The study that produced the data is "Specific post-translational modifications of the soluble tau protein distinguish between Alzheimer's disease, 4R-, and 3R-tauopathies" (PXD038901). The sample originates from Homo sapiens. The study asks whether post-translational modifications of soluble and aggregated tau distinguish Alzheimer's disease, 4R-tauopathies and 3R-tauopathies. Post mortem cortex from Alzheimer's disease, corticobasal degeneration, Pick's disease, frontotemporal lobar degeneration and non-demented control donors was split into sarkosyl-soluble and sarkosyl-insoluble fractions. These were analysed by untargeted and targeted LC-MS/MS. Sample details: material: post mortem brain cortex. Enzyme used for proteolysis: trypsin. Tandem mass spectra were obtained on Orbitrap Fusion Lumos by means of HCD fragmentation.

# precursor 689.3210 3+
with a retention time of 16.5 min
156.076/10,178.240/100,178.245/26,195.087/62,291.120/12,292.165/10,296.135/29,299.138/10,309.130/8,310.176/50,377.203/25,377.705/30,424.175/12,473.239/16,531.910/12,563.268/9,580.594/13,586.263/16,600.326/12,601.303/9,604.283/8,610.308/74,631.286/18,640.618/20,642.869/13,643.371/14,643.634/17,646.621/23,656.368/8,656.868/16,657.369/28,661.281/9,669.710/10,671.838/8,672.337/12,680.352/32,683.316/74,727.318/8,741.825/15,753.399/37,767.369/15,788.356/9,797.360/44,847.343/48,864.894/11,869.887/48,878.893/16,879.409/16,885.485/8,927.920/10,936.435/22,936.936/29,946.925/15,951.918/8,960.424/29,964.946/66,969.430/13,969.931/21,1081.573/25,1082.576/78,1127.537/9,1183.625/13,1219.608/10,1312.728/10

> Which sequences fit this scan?
1. HGNSHQGEPRDYSKYYK 99%

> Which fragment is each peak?
195.087 = b2; 291.120 = b3-H2O; 292.165 = y2-H2O; 309.130 = b3; 310.176 = y2; 424.175 = b8 2+; 473.239 = y3; 601.303 = y9-H2O 2+; 610.308 = y9 2+; 643.634 = y16 3+; 661.281 = b6; 683.316 = p-H2O 3+; 767.369 = y12 2+; 788.356 = b14-H2O 2+; 797.360 = b14 2+; 847.343 = b8; 869.887 = b15-H2O 2+; 878.893 = b15 2+; 879.409 = y14 2+; 927.920 = y15-NH3 2+; 936.435 = y15 2+; 936.936 = y15 2+ isotope; 951.918 = b16-NH3 2+; 960.424 = b16 2+; 964.946 = y16 2+; 1219.608 = y9